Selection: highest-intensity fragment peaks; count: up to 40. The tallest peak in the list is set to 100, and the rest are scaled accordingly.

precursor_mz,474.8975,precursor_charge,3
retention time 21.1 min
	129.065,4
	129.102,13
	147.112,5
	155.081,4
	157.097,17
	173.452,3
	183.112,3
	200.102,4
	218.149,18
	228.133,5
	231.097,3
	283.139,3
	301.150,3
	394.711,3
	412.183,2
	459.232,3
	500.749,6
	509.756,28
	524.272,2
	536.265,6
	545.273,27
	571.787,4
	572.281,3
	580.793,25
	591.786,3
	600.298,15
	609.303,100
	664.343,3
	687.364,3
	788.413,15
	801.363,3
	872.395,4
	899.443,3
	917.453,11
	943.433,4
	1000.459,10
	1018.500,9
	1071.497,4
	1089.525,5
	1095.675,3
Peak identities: none made
Leading candidate: none found

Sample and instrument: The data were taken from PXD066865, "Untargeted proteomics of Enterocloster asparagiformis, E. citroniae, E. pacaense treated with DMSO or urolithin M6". Conditions of this sample: material: cell lysate; treatment: vehicle (DMSO); time: 4 h. The protein sample was treated with trypsin for digestion. MS instrument: Orbitrap Fusion.